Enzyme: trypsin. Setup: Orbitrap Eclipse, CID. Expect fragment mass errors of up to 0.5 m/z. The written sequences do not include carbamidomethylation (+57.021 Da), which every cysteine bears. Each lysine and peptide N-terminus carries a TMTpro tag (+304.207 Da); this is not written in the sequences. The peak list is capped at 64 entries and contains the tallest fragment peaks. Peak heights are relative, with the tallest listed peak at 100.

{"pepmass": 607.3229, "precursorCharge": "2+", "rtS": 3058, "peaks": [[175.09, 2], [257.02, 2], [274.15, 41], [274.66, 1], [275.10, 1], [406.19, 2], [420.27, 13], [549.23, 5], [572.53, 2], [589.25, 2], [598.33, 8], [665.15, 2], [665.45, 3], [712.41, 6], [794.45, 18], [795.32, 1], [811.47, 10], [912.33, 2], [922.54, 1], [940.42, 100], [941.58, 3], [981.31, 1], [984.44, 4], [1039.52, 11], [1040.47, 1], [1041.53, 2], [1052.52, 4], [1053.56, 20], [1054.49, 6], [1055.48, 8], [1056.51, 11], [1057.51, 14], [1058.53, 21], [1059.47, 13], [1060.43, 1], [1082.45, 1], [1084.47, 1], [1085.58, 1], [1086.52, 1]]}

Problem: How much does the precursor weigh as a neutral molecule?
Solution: Computed: 1212.631 Da. Method: (m/z − 1.00728) × 2.

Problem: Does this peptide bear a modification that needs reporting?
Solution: No, none.

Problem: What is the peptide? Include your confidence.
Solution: DEYVEVR 99%

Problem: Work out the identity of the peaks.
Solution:
- 175.09: y1
- 274.15: y2
- 665.45: y5
- 794.45: y6
- 420.27: b1
- 549.23: b2
- 712.41: b3
- 811.47: b4
- 940.42: b5
- 1039.52: b6
- 257.02: y2-17
- 598.33: prec-18(2+)
- 795.32: y6 13C
- 941.58: b5 13C
- 1040.47: b6 13C

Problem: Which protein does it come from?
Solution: Probable succinyl-diaminopimelate desuccinylase (KY5_0940c, A0A291Q371), residues 376 to 382.